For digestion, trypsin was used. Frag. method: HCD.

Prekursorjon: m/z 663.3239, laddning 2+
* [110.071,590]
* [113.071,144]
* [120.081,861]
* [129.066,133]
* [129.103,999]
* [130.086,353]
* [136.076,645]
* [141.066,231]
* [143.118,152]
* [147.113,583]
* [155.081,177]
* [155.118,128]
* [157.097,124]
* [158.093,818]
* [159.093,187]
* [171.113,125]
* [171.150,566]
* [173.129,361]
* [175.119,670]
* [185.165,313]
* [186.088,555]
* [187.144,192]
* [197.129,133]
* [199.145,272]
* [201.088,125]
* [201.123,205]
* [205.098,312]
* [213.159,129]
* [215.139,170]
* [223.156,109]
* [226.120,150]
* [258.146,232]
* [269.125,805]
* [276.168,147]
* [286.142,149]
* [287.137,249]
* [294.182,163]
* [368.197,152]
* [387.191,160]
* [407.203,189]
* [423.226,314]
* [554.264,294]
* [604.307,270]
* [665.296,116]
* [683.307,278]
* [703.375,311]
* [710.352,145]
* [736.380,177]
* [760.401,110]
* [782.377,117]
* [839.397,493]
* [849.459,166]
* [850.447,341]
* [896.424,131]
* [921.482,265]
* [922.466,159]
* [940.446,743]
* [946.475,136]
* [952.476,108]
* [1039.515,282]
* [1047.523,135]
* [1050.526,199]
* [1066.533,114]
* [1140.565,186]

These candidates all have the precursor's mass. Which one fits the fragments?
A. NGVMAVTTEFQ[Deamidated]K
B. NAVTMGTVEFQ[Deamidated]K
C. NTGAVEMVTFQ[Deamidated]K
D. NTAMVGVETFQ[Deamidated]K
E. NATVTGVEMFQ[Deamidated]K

It is E, NATVTGVEMFQ[Deamidated]K. Matching b and y ions: 2 for A, 5 for B, 2 for C, 4 for D and 11 for E.

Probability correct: 98%
Fragment assignments: 120.081 imm(F), 129.103 y1-H2O, 130.086 y1-NH3, 147.113 y1, 158.093 a2, 186.088 b2, 258.146 y2-H2O, 269.125 b3-H2O, 286.142 int. GVE, 287.137 b3, 368.197 b4-H2O, 387.191 int. TGVE, 423.226 y3, 554.264 y4, 665.296 y5-H2O, 683.307 y5, 782.377 y6, 839.397 y7, 940.446 y8, 1039.515 y9, 1140.565 y10